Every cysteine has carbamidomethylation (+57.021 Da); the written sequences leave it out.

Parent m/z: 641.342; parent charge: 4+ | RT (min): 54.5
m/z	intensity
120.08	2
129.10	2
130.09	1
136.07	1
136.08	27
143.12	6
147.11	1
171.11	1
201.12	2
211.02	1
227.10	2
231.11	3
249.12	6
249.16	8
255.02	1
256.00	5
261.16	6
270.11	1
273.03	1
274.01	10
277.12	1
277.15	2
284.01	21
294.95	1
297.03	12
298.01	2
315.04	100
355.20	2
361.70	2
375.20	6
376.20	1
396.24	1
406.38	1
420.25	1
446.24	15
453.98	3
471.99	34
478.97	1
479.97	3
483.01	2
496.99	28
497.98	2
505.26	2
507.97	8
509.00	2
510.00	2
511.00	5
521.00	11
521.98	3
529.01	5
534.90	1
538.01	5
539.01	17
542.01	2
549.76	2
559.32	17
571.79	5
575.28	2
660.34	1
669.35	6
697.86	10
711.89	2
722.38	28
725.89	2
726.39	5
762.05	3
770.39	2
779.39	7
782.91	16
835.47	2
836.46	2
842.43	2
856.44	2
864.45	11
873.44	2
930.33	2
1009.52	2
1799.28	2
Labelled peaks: y1 (147.11); y2 (261.16); y3 (375.20); y4 (446.24); y5 (559.32); y6 (722.38); y6 2+ (361.70); y7 (835.47); b2 (171.11); b9 (1009.52); b9 2+ (505.26); b12 2+ (669.35); b13 2+ (725.89); b14 2+ (782.91); b15 2+ (864.45); y1-H2O (129.10); y1-NH3 (130.09); b7-NH3 (726.39); b12-H2O 2+ (660.34); a2 (143.12); int PEK (355.20); immonium F (120.08); immonium Y (136.08)
Call: GLPEKAFEHLTNLNYLYLANNK (very strong, 99%)
Molecular formula: C118H180N30O34
Intensity explained: 31%
Bonds covered: 12 of 21
Source protein: Podocan (PODN, Q7Z5L7)
Species: Homo sapiens
Stretches of unproven order: G1-L2, P3-H9, L10-N12

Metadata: Sample from Homo sapiens. For digestion, trypsin was used. Spectra were acquired by HCD fragmentation.